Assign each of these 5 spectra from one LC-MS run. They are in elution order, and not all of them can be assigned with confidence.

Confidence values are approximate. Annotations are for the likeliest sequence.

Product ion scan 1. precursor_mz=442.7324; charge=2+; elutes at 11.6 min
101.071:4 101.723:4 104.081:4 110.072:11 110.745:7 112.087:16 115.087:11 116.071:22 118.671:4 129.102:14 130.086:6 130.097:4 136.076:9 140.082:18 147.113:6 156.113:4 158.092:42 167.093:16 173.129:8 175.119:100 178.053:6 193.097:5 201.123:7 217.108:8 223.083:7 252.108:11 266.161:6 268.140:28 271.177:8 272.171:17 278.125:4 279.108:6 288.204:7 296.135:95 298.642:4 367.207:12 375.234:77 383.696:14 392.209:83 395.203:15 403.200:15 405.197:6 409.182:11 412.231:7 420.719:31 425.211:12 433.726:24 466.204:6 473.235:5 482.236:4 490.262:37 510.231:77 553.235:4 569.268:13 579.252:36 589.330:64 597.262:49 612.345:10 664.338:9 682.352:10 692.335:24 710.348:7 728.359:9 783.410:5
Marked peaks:
| m/z | ion |
|---|---|
| 175.12 | y(1) +R |
| 288.20 | y(2) +L |
| 375.23 | y(3) +S |
| 490.26 | y(4) +D |
| 589.33 | y(5) +V |
| 783.41 | y(6) +H[Carbamidomethyl] |
| 392.21 | y(6)(2+) |
| 296.14 | b(2) +TH[Carbamidomethyl] |
| 395.20 | b(3) +V |
| 510.23 | b(4) +D |
| 597.26 | b(5) +S |
| 710.35 | b(6) +L |
| 158.09 | y(1)-17 |
| 271.18 | y(2)-17 |
| 473.24 | y(4)-17 |
| 383.70 | y(6)-17(2+) |
| 278.13 | b(2)-18 |
| 579.25 | b(5)-18 |
| 692.34 | b(6)-18 |
| 268.14 | a(2) |
| 367.21 | a(3) |
| 482.24 | a(4) |
| 569.27 | a(5) |
| 682.35 | a(6) |
| 433.73 | parent-18(2+) |
| 173.13 | SL-28 internal |
| 201.12 | SL internal |
| 409.18 | H[Carbamidomethyl]VD internal |
| 110.07 | immonium H |
| 112.09 | immonium R-17 |
Sequence: TH[Carbamidomethyl]VDSLR [probable]
Chemical formula: C36H61N13O13

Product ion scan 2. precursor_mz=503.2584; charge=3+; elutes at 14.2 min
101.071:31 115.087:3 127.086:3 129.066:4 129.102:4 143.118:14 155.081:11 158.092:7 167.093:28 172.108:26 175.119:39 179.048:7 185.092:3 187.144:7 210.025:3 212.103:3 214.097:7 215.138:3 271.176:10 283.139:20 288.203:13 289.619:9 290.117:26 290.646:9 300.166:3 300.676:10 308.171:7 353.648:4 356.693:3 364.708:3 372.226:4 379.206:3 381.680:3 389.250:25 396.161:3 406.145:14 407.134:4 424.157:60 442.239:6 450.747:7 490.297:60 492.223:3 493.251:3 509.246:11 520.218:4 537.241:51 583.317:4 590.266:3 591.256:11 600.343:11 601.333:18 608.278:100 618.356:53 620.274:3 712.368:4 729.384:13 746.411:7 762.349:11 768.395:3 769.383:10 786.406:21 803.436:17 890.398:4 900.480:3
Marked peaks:
| m/z | ion |
|---|---|
| 175.12 | y(1) +R |
| 288.20 | y(2) +L |
| 389.25 | y(3) +T |
| 490.30 | y(4) +T |
| 618.36 | y(5) +Q |
| 746.41 | y(6) +Q |
| 803.44 | y(7) +G |
| 900.48 | y(8) +P |
| 450.75 | y(8)(2+) |
| 424.16 | b(3) +[Carbamidomethyl]-DNH |
| 537.24 | b(4) +L |
| 608.28 | b(5) +A |
| 762.35 | b(7) +PG |
| 381.68 | b(7)(2+) |
| 158.09 | y(1)-17 |
| 271.18 | y(2)-17 |
| 372.23 | y(3)-17 |
| 600.34 | y(5)-18 |
| 601.33 | y(5)-17 |
| 300.68 | y(5)-18(2+) |
| 729.38 | y(6)-17 |
| 364.71 | y(6)-18(2+) |
| 786.41 | y(7)-17 |
| 442.24 | y(8)-17(2+) |
| 406.15 | b(3)-18 |
| 407.13 | b(3)-17 |
| 520.22 | b(4)-17 |
| 590.27 | b(5)-18 |
| 591.26 | b(5)-17 |
| 396.16 | a(3) |
| 509.25 | a(4) |
| 127.09 | PG-28 internal |
| 155.08 | PG internal |
| 187.14 | TL-28 internal |
| 215.14 | TL internal |
| 283.14 | PGQ internal |
| 101.07 | immonium Q |
Sequence: [Carbamidomethyl]-DNHLAPGQQTTLR [uncertain] / DNH[Carbamidomethyl]LAPGQQTTLR [outside chance]
The peaks do not settle the modification site.

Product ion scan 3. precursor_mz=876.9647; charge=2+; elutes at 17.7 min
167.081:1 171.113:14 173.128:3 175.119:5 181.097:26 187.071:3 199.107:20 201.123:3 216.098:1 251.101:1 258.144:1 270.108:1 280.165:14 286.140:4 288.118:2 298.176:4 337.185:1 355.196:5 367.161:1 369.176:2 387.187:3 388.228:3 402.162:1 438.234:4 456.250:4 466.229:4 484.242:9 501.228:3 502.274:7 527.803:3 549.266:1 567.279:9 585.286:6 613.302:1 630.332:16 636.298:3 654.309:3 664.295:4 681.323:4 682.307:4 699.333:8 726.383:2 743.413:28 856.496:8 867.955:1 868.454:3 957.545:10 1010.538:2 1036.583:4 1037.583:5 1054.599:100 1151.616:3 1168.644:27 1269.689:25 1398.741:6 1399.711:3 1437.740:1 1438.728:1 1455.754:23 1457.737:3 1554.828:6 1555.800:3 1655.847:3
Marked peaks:
| m/z | ion |
|---|---|
| 175.12 | y(1) +R |
| 388.23 | y(3) +NV |
| 502.27 | y(4) +N |
| 630.33 | y(5) +Q |
| 743.41 | y(6) +I |
| 856.50 | y(7) +I |
| 957.55 | y(8) +T |
| 1054.60 | y(9) +P |
| 527.80 | y(9)(2+) |
| 1168.64 | y(10) +N |
| 1269.69 | y(11) +T |
| 1398.74 | y(12) +E |
| 1455.75 | y(13) +G |
| 1554.83 | y(14) +V |
| 1655.85 | y(15) +T |
| 199.11 | b(2) +PT |
| 298.18 | b(3) +V |
| 355.20 | b(4) +G |
| 484.24 | b(5) +E |
| 585.29 | b(6) +T |
| 699.33 | b(7) +N |
| 613.30 | y(5)-17 |
| 726.38 | y(6)-17 |
| 1036.58 | y(9)-18 |
| 1037.58 | y(9)-17 |
| 1151.62 | y(10)-17 |
| 1437.74 | y(13)-18 |
| 1438.73 | y(13)-17 |
| 181.10 | b(2)-18 |
| 280.17 | b(3)-18 |
| 337.19 | b(4)-18 |
| 466.23 | b(5)-18 |
| 567.28 | b(6)-18 |
| 681.32 | b(7)-18 |
| 682.31 | b(7)-17 |
| 171.11 | a(2) |
| 867.96 | parent-18(2+) |
| 868.45 | parent-17(2+) |
| 173.13 | TV-28 internal |
| 187.07 | GE internal |
| 201.12 | TV internal |
| 216.10 | TN internal |
| 258.14 | TVG internal |
| 270.11 | GET-18 internal |
| 286.14 | VGE internal |
| 288.12 | GET internal |
| 387.19 | TVGE internal |
| 402.16 | GETN internal |
Sequence: PTVGETNPTIIQNNVR [secure]
Chemical formula: C74H125N23O26

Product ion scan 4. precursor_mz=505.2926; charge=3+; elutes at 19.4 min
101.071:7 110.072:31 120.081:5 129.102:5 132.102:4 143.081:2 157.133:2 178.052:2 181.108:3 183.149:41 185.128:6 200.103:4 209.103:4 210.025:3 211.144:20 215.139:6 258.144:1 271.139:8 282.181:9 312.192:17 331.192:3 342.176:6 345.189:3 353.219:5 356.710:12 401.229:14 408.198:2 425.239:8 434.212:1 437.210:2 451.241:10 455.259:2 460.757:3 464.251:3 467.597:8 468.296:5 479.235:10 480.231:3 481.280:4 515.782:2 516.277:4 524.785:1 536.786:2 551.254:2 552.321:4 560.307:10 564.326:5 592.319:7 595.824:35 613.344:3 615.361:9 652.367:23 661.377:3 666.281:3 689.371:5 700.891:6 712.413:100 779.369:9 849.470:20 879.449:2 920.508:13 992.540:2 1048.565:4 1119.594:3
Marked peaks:
| m/z | ion |
|---|---|
| 215.14 | y(2) +PV |
| 312.19 | y(3) +P |
| 468.30 | y(4) +R |
| 615.36 | y(5) +F |
| 712.41 | y(6) +P |
| 356.71 | y(6)(2+) |
| 849.47 | y(7) +H |
| 425.24 | y(7)(2+) |
| 920.51 | y(8) +A |
| 460.76 | y(8)(2+) |
| 1048.57 | y(9) +Q |
| 524.79 | y(9)(2+) |
| 1119.59 | y(10) +A |
| 560.31 | y(10)(2+) |
| 595.82 | y(11)(2+) +A |
| 652.37 | y(12)(2+) +L |
| 700.89 | y(13)(2+) +P |
| 467.60 | y(13)(3+) |
| 211.14 | b(2) +LP |
| 516.28 | y(9)-17(2+) |
| 183.15 | a(2) |
| 143.08 | AA internal |
| 157.13 | LA-28 internal |
| 181.11 | AH-28 internal |
| 185.13 | LA internal |
| 200.10 | AQ internal |
| 209.10 | AH internal |
| 271.14 | AAQ internal |
| 282.18 | PLA internal |
| 342.18 | AAQA internal |
| 353.22 | PLAA internal |
| 401.23 | PFR internal |
| 408.20 | AQAH internal |
| 434.21 | QAHP internal |
| 481.28 | PLAAQ internal |
| 101.07 | immonium Q |
| 110.07 | immonium H |
| 120.08 | immonium F |
Sequence: LPLAAQAHPFRPPV [secure]
Chemical formula: C72H112N20O16

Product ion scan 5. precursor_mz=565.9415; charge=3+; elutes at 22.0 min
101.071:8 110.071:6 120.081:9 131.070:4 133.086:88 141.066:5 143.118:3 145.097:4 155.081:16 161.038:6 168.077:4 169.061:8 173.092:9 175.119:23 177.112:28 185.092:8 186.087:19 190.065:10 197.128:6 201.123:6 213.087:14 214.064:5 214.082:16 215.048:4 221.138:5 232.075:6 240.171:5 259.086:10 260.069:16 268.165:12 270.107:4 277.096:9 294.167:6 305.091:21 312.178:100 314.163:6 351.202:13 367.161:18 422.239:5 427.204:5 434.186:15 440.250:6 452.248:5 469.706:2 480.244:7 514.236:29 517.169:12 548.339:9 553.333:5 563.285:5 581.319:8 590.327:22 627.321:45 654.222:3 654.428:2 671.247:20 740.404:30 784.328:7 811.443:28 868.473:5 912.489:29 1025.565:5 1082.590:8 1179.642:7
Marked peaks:
| m/z | ion |
|---|---|
| 175.12 | y(1) +R |
| 312.18 | y(2) +H |
| 427.20 | y(3) +D |
| 514.24 | y(4) +S |
| 627.32 | y(5) +L |
| 314.16 | y(5)(2+) |
| 740.40 | y(6) +L |
| 811.44 | y(7) +A |
| 912.49 | y(8) +T |
| 1025.57 | y(9) +L |
| 1082.59 | y(10) +G |
| 1179.64 | y(11) +P |
| 590.33 | y(11)(2+) |
| 305.09 | b(2) +[Carbamidomethyl]-C[Carbamidomethyl]S |
| 517.17 | b(4) +PD |
| 671.25 | b(6) +PG |
| 784.33 | b(7) +L |
| 294.17 | y(2)-18 |
| 581.32 | y(11)-18(2+) |
| 190.07 | a(1) |
| 277.10 | a(2) |
| 145.10 | TA-28 internal |
| 155.08 | PG internal |
| 173.09 | TA internal |
| 185.09 | SP internal |
| 201.12 | LS internal |
| 213.09 | PD internal |
| 268.17 | PGL internal |
| 270.11 | DPG internal |
| 367.16 | PDPG internal |
| 440.25 | PGLTA internal |
| 480.24 | PDPGL internal |
| 553.33 | PGLTAL internal |
| 110.07 | immonium H |
Sequence: [Carbamidomethyl]-C[Carbamidomethyl]SPDPGLTALLSDHR [favoured]

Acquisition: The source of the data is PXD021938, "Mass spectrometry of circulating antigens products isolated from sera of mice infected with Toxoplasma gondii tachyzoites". Sample conditions: organism: Mus musculus infected with Toxoplasma gondii; material: serum; treatment: infection with T. gondii RH tachyzoites; time: 60 h post-infection; extract: immunoprecipitation with anti-ESA mouse serum, SDS-PAGE. Proteolytic enzyme: trypsin. Which instrument? Q Exactive HF.